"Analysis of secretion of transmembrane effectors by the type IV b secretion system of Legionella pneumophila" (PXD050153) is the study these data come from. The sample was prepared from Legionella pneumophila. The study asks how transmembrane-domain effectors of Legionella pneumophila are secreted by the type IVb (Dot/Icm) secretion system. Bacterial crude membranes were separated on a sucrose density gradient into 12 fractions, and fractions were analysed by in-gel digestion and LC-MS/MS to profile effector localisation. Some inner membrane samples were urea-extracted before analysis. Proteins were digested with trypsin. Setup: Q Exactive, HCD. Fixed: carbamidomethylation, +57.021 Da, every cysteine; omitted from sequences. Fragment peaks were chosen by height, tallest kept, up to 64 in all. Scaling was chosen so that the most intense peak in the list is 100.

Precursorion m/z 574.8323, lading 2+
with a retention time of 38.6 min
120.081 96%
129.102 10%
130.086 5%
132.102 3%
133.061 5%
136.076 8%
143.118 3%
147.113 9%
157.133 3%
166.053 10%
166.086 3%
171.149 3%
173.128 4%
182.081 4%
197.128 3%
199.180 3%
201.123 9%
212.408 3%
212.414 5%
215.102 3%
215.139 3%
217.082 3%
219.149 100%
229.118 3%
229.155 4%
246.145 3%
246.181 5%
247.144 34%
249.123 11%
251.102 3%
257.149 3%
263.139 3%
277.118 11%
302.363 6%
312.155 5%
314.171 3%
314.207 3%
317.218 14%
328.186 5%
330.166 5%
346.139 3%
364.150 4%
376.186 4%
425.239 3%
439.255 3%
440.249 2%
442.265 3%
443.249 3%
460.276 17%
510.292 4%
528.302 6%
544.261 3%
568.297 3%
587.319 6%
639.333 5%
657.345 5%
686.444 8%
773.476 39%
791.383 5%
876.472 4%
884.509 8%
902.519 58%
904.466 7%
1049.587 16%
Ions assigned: 120.081 imm. F | 129.102 y1-H2O | 130.086 y1-NH3 | 147.113 y1 | 173.128 internal SL-CO | 201.123 internal SL | 215.102 internal E[Methyl]A | 217.082 internal ES | 219.149 a2 | 229.155 y2-NH3 | 246.181 y2 | 247.144 b2 | 249.123 internal FE-CO | 257.149 internal IE[Methyl] | 277.118 internal FE | 312.155 internal ESL-H2O | 314.171 internal E[Methyl]AV | 314.207 internal SLI | 317.218 y3 | 328.186 internal IE[Methyl]A | 330.166 internal ESL | 346.139 internal FES-H2O | 364.150 internal FES | 376.186 b3 | 442.265 y4-H2O | 443.249 y4-NH3 | 460.276 y4 | 686.444 y6 | 773.476 y7 | 884.509 y8-H2O | 902.519 y8 | 1049.587 y9
Possible peptides:
* VFESLIE[Methyl]AVK | fairly confident
Modified residues: methylation on E7
Monoisotopic mass: 1147.6489 Da
Precursor error: +1.0 ppm
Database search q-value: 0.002
Neutral mass: 1147.650 Da
Order not shown by the fragments: none